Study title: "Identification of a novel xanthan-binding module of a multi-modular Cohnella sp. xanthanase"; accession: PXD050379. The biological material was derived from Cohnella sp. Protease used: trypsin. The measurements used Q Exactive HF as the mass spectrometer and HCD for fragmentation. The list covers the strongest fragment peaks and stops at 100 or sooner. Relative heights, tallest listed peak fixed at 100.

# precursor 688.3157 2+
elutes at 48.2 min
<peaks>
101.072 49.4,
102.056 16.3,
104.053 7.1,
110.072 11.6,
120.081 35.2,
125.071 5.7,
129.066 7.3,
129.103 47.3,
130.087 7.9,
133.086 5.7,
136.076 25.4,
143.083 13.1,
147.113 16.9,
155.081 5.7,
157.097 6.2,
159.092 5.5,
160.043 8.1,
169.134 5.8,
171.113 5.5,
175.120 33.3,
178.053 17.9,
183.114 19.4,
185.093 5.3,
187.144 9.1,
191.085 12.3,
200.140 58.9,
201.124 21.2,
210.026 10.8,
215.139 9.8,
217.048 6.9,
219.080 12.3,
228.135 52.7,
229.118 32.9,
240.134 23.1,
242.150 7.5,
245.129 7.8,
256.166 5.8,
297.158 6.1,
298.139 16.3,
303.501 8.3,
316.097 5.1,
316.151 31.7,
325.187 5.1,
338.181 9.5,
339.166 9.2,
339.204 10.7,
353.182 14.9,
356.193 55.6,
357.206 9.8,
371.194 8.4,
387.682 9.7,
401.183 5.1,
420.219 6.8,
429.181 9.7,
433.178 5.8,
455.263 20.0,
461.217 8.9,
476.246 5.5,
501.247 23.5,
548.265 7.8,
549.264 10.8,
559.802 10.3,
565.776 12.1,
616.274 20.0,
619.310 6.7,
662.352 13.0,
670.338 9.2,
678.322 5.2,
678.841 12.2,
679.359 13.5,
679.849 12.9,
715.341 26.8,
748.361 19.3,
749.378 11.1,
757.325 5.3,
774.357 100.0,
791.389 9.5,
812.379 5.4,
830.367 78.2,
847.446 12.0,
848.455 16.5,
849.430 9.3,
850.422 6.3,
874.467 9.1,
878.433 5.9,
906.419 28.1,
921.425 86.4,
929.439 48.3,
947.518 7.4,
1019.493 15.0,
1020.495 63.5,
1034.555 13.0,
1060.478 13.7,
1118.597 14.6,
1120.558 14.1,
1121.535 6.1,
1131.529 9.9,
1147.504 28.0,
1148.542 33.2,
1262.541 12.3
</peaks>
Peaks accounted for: 175.120 = y1 +R, 338.181 = y2 +Y, 501.247 = y3 +Y, 616.274 = y4 +D, 715.341 = y5 +V, 830.367 = y6 +D, 929.439 = y7 +V, 1060.478 = y8 +M, 1147.504 = y9 +S, 1262.541 = y10 +D, 229.118 = b2 +LD, 316.151 = b3 +S, 298.139 = b3-H2O, 429.181 = b4-H2O, 201.124 = a2, 433.178 = internal-DSMV, 104.053 = imm(M), 136.076 = imm(Y)
Candidates: {"LDSMVDVDYYR": "high, 99%"}
Mods: none | Residues the ladder does not order: none